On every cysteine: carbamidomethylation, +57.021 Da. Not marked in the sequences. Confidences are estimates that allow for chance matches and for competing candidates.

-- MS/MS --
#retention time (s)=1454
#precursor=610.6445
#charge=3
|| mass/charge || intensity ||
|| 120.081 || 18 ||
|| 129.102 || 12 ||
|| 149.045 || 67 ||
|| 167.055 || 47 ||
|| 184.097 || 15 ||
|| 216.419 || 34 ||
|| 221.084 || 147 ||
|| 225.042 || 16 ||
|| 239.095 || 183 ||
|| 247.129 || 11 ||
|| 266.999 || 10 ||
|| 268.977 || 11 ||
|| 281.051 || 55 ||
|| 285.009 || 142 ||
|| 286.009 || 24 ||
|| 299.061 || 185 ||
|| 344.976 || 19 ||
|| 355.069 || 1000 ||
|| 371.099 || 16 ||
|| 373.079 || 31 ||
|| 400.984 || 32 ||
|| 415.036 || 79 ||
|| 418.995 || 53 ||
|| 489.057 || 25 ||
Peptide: HLGKDFTPAAQAAFQK[Succinyl] - uncertain
Precursor neutral mass: 1828.912 Da
Explained peaks: imm(F) 120.081, y1 247.129

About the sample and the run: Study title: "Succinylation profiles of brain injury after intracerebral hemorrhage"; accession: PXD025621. Sample species: Mus musculus. Sample details: strain: C57BL/6; material: brain tissue; treatment: sham (saline injection); time: 3 days after surgery; extract: succinyllysine-enriched peptides. The digestion used trypsin. Peptides were fragmented with HCD and the spectra were recorded on Q Exactive HF.